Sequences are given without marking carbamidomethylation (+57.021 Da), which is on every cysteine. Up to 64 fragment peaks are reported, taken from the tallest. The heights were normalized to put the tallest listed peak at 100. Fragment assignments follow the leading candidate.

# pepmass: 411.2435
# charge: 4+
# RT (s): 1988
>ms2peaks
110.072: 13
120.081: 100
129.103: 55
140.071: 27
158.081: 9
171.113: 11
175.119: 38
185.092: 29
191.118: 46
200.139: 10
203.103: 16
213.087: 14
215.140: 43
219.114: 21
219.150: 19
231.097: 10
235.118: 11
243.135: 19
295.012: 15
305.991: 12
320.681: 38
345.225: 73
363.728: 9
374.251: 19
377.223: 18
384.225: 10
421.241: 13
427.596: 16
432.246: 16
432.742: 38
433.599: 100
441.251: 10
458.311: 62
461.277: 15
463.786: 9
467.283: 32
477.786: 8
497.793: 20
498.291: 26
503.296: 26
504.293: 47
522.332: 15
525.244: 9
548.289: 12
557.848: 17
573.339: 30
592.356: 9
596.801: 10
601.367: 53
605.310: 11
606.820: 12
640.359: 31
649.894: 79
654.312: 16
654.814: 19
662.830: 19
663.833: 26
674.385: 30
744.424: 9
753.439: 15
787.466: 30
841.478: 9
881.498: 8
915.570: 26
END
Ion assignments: y1 = 175.119; y3 = 345.225; y4 = 458.311; y5 = 573.339; y6 = 674.385; y7 = 787.466; y8 = 915.570; y9++ = 522.332; y10++ = 557.848; y11++ = 601.367; y12++ = 649.894; y12+++ = 433.599; y13+++ = 467.283; b2 = 243.135; y11-H2O++ = 592.356; a2 = 215.140; int(IG) = 171.113; int(PS) = 185.092; int(AK) = 200.139; int(ET-CO) = 203.103; int(ET-H2O) = 213.087; int(ET) = 231.097; int(PSAK) = 384.225
Peptide call: LETPSAKKLTDIGIR (99%)
Modifications: none
Formula: C72H128N20O23
Calculated monoisotopic mass: 1640.9461 Da
Mass error: -0.7 ppm
Cleavages seen: 12 of 14
Taxon: Homo sapiens

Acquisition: Sampled organism(s): Homo sapiens. Enzyme used for proteolysis: trypsin. Fragmentation was carried out by HCD.